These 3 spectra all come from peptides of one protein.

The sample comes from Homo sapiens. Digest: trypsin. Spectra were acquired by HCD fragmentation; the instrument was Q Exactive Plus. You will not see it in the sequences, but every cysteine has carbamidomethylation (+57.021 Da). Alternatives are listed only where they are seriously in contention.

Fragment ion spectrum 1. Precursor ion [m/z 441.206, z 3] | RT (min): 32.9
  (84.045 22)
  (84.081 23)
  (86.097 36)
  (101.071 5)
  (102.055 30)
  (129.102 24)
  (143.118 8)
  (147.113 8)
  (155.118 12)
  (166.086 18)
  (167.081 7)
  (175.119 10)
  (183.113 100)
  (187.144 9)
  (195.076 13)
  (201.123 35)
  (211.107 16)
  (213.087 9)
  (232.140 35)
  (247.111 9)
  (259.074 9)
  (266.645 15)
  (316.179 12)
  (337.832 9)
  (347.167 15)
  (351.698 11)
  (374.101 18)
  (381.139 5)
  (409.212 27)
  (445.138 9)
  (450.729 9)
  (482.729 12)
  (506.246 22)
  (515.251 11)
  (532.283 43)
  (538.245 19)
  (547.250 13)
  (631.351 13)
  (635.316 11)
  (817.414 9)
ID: EVEM[Oxidation]DAVGKDGR (0.99)
Ions assigned: 175.119 y1; 232.140 y2; 347.167 y3; 532.283 y5; 266.645 y5++; 631.351 y6; 316.179 y6++; 351.698 y7++; 817.414 y8; 409.212 y8++; 482.729 y9++; 547.250 y10++; 515.251 y5-NH3; 450.729 y9-CH4SO++; 538.245 y10-H2O++; 211.107 b2-H2O; 102.055 a1; 201.123 a2; 84.045 immonium E-H2O; 84.081 immonium K-NH3

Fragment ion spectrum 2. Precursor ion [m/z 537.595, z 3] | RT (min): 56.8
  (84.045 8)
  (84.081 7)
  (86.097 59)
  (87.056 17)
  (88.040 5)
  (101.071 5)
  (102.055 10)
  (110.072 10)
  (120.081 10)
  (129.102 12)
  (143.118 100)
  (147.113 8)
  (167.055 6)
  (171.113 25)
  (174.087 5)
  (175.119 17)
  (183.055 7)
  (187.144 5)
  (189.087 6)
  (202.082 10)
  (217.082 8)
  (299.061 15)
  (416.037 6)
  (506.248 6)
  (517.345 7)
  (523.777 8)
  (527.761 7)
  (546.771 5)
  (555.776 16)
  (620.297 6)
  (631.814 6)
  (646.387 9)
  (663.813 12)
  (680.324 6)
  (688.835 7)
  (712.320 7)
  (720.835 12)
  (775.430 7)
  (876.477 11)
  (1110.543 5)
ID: GLNSESM[Oxidation]TEETLKR (0.99)
Ions assigned: 175.119 y1; 517.345 y4; 646.387 y5; 775.430 y6; 876.477 y7; 1110.543 y9; 555.776 y9++; 620.297 y10++; 663.813 y11++; 720.835 y12++; 171.113 b2; 523.777 y9-CH4SO++; 546.771 y9-H2O++; 631.814 y11-CH4SO++; 688.835 y12-CH4SO++; 712.320 y12-NH3++; 143.118 a2; 174.087 NS-CO internal; 189.087 SE-CO internal; 202.082 NS internal; 217.082 SE internal; 84.045 immonium E-H2O; 84.081 immonium K-NH3; 86.097 immonium L/I; 87.056 immonium N; 102.055 immonium E

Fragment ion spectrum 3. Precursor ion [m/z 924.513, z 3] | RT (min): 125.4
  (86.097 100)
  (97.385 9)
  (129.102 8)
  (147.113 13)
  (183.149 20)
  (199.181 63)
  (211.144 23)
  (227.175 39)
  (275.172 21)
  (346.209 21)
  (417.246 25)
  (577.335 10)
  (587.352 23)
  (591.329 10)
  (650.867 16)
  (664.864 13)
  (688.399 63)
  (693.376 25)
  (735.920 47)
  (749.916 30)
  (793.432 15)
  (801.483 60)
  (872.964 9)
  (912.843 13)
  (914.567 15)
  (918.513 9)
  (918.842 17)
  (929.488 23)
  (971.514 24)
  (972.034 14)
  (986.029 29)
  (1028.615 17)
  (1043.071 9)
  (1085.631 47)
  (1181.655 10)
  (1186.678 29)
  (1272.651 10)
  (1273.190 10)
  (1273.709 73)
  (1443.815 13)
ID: ILESDRKEPLFGISTGNLITGLAAGAK (0.99)
Ions assigned: 147.113 y1; 275.172 y3; 346.209 y4; 417.246 y5; 587.352 y7; 688.399 y8; 801.483 y9; 914.567 y10; 1028.615 y11; 1085.631 y12; 1186.678 y13; 1273.709 y14; 1443.815 y16; 1273.190 y25++; 227.175 b2; 971.514 b8; 1181.655 b10; 591.329 b10++; 664.864 b11++; 693.376 b12++; 749.916 b13++; 793.432 b14++; 929.488 b17++; 986.029 b18++; 129.102 y1-H2O; 199.181 a2; 918.513 p-H2O+++; 918.842 p-NH3+++; 183.149 PL-CO internal; 211.144 PL internal; 86.097 immonium L/I

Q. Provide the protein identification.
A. Carbamoyl-phosphate synthase [ammonia], mitochondrial (CPS1, P31327).

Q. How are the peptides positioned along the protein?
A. ILESDRKEPLFGISTGNLITGLAAGAK (281-307), GLNSESMTEETLKR (893-906), EVEMDAVGKDGR (1175-1186).

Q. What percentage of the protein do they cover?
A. 53 of 1500 residues; coverage 4%.